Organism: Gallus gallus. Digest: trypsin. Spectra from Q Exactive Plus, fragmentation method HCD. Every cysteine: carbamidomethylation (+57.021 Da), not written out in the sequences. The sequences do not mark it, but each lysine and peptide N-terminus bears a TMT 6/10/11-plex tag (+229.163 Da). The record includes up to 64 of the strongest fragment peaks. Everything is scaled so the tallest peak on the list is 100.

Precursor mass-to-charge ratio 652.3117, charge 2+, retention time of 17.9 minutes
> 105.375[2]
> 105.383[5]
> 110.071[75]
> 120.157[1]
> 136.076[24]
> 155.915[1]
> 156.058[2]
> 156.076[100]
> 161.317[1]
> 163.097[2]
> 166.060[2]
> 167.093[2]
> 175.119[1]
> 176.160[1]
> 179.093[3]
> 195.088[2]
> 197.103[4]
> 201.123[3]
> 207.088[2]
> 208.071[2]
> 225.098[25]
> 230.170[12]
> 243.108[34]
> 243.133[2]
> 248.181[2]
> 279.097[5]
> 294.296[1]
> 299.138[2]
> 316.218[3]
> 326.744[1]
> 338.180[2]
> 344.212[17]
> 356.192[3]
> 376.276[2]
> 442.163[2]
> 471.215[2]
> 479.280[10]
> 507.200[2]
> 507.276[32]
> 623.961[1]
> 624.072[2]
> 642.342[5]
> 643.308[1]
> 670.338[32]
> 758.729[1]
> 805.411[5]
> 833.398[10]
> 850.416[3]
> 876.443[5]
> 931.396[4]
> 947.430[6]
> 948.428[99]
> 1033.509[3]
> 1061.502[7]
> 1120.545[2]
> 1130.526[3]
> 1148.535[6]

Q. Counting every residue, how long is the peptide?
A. A total of 8 residues.

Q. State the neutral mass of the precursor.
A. 1302.609 Da; that is (m/z − 1.00728) times 2.

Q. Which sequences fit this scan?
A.
  NYYYDISH (99%)

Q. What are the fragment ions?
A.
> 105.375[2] [?]
> 105.383[5] [?]
> 110.071[75] [H immonium]
> 120.157[1] [?]
> 136.076[24] [Y immonium]
> 155.915[1] [?]
> 156.058[2] [?]
> 156.076[100] [y1]
> 161.317[1] [?]
> 163.097[2] [?]
> 166.060[2] [?]
> 167.093[2] [?]
> 175.119[1] [?]
> 176.160[1] [?]
> 179.093[3] [?]
> 195.088[2] [?]
> 197.103[4] [?]
> 201.123[3] [internal IS]
> 207.088[2] [?]
> 208.071[2] [?]
> 225.098[25] [y2-H2O]
> 230.170[12] [cleaved tag]
> 243.108[34] [y2]
> 243.133[2] [?]
> 248.181[2] [?]
> 279.097[5] [internal YD]
> 294.296[1] [?]
> 299.138[2] [?]
> 316.218[3] [a1]
> 326.744[1] [?]
> 338.180[2] [y3-H2O]
> 344.212[17] [b1]
> 356.192[3] [y3]
> 376.276[2] [?]
> 442.163[2] [internal YYD]
> 471.215[2] [y4]
> 479.280[10] [a2]
> 507.200[2] [?]
> 507.276[32] [b2]
> 623.961[1] [?]
> 624.072[2] [?]
> 642.342[5] [a3]
> 643.308[1] [parent-H2O++]
> 670.338[32] [b3]
> 758.729[1] [?]
> 805.411[5] [a4]
> 833.398[10] [b4]
> 850.416[3] [?]
> 876.443[5] [?]
> 931.396[4] [b5-NH3]
> 947.430[6] [?]
> 948.428[99] [b5]
> 1033.509[3] [a6]
> 1061.502[7] [b6]
> 1120.545[2] [a7]
> 1130.526[3] [b7-H2O]
> 1148.535[6] [b7]

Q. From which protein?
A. Tyrosine-protein kinase SYK (SYK, F1N9Y5), residues 606 to 613.